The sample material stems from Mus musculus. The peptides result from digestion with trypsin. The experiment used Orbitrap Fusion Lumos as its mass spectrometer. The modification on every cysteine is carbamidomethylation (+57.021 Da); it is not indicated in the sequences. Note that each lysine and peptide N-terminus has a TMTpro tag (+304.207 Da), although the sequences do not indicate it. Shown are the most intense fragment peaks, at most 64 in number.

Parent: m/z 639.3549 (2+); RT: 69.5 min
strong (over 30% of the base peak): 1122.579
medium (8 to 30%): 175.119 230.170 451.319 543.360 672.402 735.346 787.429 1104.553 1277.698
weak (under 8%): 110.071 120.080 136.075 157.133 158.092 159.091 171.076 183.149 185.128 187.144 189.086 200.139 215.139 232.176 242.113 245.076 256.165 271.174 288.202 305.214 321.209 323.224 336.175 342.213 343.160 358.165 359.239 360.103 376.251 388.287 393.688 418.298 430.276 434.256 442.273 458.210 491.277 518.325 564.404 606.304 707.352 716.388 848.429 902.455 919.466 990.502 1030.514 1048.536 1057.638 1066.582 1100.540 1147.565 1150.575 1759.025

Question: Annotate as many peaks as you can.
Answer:
y1 +R: 175.119
y2 +L: 288.202
y3 +A: 359.239
y4 +A: 430.276
y5 +L: 543.360
y6 +E: 672.402
y7 +D: 787.429
y8 +D: 902.455
b1 +A: 376.251
b2 +D: 491.277
b3 +D: 606.304
b4 +E: 735.346
b5 +L: 848.429
b6 +A: 919.466
b7 +A: 990.502
y1-NH3: 158.092
y2-NH3: 271.174
y3-NH3: 342.213
a4: 707.352
precursor: 1277.698
internal LAA: 256.165
internal DDE: 360.103
whole tag: 305.214

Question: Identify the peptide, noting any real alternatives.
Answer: ADDELAALR
Reliability: 99%